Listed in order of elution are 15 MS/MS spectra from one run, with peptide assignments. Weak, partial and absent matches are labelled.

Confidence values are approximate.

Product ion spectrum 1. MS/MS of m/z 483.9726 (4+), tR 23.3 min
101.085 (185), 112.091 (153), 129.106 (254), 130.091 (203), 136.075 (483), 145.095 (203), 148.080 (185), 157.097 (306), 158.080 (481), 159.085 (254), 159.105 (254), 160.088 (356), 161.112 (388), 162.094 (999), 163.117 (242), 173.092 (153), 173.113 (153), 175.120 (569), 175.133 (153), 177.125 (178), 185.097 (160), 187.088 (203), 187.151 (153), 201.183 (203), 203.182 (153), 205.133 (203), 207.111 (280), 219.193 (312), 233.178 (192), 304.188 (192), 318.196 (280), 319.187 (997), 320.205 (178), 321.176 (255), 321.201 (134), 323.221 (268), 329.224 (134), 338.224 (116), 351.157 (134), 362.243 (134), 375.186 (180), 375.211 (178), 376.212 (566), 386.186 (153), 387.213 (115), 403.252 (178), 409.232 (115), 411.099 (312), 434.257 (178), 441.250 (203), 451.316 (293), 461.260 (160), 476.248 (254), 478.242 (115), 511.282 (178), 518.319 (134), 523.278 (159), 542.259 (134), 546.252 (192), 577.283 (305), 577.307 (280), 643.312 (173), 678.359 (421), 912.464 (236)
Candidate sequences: unknown

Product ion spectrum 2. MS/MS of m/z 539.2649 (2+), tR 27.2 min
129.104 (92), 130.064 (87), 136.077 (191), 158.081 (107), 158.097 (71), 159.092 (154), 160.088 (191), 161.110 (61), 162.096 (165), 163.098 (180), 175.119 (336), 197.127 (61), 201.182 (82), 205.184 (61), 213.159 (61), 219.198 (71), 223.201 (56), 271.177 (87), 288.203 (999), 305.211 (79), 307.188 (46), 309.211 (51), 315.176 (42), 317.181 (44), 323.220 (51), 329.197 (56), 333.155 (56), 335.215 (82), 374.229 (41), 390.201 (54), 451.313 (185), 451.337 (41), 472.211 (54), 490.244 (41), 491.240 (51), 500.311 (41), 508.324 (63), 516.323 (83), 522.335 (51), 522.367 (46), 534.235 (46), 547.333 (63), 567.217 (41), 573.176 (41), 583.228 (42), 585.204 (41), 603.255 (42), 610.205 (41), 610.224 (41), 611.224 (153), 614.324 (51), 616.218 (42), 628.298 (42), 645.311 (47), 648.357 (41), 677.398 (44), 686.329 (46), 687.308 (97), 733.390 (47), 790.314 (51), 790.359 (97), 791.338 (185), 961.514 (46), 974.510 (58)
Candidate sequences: none found

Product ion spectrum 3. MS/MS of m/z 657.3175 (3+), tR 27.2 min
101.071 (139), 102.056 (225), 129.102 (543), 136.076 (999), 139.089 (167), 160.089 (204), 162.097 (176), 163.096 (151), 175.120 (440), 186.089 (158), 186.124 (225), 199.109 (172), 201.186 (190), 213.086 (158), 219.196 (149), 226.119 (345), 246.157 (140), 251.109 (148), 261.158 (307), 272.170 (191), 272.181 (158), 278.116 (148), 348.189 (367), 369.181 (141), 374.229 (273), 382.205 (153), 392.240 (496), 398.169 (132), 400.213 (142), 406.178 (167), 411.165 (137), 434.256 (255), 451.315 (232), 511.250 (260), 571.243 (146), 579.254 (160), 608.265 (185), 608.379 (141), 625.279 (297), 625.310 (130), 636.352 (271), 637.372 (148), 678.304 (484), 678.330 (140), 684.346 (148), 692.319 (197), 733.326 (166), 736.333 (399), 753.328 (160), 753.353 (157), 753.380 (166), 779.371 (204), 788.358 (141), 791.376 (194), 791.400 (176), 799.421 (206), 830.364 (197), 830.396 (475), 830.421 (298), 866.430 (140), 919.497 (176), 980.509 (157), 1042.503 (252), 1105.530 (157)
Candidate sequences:
  (+304.21)-SPFYEPDPQETEAR 0.60
Ions assigned: immonium Q 101.071, immonium E 102.056, immonium Y 136.076, y1 175.120, y2 246.157, b1 392.240, a3 608.379, b4 799.421, y7 830.396

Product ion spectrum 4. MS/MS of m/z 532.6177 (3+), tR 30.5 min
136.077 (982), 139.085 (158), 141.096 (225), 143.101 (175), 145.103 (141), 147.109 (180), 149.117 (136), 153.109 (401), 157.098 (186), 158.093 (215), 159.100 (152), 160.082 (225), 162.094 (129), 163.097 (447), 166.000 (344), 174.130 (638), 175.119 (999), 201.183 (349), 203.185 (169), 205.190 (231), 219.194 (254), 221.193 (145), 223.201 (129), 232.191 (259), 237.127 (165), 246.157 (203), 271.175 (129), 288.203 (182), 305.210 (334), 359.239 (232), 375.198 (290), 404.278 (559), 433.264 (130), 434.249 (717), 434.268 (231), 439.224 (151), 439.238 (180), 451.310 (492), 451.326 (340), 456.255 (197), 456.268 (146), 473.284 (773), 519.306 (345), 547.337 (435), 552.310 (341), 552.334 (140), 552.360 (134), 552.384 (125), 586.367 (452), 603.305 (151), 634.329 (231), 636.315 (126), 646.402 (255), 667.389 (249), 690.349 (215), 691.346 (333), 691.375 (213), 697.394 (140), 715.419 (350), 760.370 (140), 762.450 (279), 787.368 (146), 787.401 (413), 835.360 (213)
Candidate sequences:
  (+304.21)-EIVYPSIDEAR 0.90
Ions assigned: immonium Y 136.077, y1-NH3 158.093, y1 175.119, y2 246.157, cleaved tag 305.210, y3 375.198, b1 434.249, b2 547.337, y5 603.305, b3 646.402, y6 690.349, y7 787.401

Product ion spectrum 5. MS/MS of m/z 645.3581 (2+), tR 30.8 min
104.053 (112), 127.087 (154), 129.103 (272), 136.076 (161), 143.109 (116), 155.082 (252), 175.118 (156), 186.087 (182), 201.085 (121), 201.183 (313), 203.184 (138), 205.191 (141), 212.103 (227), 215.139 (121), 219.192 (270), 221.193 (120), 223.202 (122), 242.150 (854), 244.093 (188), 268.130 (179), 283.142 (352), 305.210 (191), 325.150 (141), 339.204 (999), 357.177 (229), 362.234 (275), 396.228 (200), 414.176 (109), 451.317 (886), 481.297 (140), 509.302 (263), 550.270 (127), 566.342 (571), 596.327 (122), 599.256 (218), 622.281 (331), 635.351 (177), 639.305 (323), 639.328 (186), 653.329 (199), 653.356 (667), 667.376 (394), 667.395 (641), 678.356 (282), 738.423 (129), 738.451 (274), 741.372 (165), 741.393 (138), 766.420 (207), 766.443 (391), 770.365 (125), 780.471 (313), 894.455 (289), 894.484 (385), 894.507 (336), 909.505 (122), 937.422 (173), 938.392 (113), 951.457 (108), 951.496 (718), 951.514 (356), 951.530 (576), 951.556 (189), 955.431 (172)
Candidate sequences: none found

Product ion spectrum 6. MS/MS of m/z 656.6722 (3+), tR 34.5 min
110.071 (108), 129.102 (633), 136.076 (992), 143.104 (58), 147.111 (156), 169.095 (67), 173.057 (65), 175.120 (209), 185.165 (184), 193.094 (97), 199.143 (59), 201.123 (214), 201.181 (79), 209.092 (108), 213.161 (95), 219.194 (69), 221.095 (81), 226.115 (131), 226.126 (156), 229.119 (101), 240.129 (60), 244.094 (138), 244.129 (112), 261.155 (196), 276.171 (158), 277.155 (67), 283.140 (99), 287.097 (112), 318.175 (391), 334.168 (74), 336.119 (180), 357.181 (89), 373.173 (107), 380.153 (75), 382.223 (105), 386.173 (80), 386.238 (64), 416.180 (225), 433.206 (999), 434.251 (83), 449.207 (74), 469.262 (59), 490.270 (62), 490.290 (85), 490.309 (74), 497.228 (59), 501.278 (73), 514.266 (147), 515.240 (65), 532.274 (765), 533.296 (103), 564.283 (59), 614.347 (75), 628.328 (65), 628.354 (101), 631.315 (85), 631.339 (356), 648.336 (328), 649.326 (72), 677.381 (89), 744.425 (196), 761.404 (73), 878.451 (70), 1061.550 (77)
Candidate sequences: none found

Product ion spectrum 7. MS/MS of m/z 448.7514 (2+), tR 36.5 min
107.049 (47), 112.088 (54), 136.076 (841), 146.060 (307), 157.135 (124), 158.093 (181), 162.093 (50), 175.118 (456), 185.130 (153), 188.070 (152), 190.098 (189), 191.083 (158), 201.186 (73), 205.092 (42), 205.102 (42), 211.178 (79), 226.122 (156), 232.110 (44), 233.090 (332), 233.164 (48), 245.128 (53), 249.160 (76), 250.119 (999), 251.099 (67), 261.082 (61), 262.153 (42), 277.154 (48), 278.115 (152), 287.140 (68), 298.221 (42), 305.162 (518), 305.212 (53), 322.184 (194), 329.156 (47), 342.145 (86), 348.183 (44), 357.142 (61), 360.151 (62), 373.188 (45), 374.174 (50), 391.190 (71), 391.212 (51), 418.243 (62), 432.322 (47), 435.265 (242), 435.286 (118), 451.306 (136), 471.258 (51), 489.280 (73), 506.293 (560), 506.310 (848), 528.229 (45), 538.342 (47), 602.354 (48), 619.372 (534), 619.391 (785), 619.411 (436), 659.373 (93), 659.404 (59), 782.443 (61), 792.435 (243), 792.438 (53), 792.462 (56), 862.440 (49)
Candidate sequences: unassigned

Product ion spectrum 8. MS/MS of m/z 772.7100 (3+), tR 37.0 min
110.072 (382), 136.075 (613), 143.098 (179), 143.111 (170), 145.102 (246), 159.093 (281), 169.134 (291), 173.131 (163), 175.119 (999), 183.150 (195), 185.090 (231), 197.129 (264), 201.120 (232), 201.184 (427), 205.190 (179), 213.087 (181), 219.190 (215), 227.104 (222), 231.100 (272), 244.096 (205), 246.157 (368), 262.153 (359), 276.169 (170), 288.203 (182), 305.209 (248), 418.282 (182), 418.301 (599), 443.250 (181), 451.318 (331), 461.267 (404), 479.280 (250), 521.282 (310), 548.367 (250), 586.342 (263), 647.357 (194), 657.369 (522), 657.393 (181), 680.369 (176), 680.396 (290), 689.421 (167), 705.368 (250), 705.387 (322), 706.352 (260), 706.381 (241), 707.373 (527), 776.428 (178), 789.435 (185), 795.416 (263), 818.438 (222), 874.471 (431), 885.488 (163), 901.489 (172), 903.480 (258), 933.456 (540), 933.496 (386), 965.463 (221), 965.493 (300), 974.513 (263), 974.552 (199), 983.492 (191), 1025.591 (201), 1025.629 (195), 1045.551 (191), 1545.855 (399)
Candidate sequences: unknown

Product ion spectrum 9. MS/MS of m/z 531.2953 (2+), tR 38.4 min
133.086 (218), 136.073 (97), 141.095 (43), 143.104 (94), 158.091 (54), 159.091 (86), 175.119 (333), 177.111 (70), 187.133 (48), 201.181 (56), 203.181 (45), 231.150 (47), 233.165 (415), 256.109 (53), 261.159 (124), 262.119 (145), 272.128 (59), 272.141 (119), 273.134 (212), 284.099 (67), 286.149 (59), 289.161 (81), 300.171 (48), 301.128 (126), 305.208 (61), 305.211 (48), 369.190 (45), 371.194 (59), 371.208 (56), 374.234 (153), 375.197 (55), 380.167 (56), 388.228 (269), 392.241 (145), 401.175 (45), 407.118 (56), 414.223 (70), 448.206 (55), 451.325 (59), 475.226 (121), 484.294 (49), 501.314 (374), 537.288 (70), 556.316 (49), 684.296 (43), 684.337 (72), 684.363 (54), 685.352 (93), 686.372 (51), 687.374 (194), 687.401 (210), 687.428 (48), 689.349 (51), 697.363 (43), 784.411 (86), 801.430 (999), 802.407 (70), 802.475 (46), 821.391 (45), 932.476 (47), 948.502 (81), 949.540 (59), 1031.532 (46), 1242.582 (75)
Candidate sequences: unidentified

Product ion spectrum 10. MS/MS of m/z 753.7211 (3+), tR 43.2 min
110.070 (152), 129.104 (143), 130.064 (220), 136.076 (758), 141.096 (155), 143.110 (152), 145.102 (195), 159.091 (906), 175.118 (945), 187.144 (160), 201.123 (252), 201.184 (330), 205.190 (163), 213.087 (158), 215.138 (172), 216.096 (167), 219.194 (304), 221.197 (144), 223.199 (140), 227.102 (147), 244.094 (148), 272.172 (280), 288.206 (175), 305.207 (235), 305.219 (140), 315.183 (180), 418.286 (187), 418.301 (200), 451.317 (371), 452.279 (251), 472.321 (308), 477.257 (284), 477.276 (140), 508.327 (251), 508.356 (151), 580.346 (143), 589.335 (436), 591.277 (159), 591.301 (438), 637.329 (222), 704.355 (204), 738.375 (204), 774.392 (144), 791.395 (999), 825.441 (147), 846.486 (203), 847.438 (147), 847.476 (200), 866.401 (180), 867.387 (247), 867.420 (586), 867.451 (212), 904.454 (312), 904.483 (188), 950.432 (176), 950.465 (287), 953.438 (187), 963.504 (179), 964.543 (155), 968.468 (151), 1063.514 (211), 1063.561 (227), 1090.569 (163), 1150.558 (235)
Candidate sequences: unknown

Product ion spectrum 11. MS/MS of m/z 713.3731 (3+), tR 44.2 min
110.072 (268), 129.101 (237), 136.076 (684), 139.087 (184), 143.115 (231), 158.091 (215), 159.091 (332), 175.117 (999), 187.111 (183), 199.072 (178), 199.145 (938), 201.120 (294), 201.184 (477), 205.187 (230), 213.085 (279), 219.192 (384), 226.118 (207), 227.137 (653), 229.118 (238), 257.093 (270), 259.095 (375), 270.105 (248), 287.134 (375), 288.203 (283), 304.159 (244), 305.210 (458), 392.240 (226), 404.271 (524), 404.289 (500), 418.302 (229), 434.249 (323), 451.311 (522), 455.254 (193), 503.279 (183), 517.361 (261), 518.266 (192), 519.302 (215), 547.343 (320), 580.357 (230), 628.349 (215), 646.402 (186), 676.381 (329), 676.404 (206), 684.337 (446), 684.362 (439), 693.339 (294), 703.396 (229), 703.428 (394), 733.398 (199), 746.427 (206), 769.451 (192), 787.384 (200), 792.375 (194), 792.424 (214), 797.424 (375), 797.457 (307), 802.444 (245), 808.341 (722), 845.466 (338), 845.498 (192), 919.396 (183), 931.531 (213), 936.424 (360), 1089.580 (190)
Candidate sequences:
  (+304.21)-VIEGLDTGLQGMC(+57.02)VGER 0.80
Ions assigned: y1-NH3 158.091, y1 175.117, y2-NH3 287.134, y2 304.159, cleaved tag 305.210, b2 517.361, b3 646.402, b4 703.428, y7 808.341, b6 931.531

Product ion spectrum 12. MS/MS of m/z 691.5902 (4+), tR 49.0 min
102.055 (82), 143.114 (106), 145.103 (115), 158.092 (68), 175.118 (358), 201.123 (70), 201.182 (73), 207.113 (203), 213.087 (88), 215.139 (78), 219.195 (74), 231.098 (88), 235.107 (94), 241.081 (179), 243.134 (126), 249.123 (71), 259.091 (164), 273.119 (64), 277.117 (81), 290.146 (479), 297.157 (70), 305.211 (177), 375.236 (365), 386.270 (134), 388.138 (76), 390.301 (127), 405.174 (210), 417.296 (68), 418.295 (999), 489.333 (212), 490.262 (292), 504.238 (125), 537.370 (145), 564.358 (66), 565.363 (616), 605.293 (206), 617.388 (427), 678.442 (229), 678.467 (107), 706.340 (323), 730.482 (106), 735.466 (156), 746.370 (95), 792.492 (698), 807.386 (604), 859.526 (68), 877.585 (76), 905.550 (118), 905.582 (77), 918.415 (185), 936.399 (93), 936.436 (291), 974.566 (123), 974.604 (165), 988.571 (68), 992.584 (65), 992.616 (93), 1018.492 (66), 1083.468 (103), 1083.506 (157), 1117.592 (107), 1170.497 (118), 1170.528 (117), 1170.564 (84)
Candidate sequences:
  (+304.21)-IAQLEEELEEEQGNTELVNDR with an M+1 precursor 0.85
Ions assigned: immonium E 102.055, y1-NH3 158.092, y1 175.118, y2-NH3 273.119, y2 290.146, cleaved tag 305.211, a1 390.301, b1 418.295, b2 489.333, b3 617.388, b4 730.482, b5 859.526, b6 988.571, b7 1117.592

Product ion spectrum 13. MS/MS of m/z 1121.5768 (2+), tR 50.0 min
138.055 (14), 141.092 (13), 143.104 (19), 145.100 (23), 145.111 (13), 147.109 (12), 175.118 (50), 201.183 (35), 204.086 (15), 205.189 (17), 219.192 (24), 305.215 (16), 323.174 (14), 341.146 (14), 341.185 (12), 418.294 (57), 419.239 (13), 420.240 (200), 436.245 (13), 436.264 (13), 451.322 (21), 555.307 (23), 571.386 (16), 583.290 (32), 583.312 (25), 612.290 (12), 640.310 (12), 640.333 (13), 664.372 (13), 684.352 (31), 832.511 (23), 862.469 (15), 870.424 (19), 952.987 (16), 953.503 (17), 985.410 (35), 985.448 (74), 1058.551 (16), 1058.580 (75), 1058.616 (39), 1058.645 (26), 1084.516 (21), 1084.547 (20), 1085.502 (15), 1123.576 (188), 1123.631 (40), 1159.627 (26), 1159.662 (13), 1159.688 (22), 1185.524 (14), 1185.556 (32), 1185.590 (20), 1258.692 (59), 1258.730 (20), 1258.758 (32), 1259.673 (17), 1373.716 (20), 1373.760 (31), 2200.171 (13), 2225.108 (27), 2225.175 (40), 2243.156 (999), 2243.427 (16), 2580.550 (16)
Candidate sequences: no reliable match

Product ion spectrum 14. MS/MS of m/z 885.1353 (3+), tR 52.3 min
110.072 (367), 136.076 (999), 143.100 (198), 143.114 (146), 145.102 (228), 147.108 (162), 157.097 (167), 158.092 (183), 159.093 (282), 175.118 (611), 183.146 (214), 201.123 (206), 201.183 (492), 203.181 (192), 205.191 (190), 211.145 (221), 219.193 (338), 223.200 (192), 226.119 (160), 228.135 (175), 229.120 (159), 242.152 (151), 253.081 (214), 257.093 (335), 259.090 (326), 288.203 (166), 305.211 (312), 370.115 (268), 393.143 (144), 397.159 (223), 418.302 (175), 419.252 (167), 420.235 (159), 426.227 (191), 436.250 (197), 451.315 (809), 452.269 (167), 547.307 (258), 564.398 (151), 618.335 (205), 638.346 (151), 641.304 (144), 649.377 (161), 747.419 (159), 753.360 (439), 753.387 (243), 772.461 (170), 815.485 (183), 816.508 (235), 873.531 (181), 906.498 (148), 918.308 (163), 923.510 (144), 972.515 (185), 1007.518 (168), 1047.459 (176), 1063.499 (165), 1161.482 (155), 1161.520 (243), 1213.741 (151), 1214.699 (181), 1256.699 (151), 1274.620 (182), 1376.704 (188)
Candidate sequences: no confident match

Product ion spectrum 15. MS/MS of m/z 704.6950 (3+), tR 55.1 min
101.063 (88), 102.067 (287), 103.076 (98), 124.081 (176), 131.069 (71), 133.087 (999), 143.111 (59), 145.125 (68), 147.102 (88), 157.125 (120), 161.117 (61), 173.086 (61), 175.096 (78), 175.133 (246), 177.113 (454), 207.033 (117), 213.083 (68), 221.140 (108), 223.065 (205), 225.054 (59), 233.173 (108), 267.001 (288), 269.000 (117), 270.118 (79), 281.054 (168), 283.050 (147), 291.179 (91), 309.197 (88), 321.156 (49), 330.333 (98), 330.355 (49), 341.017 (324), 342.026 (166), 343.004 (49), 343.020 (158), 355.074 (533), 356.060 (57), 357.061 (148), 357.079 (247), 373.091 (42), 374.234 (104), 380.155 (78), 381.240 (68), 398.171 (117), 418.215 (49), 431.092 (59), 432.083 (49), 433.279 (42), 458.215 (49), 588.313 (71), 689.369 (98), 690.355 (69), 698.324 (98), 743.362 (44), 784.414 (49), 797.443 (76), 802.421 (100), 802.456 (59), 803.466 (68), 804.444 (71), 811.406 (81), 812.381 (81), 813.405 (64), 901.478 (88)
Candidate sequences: unidentified

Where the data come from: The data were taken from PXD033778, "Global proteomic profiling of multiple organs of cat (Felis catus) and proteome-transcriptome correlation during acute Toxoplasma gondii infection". The analysed material came from Felis catus. enzyme=trypsin. Mass spectrometer: TripleTOF 5600.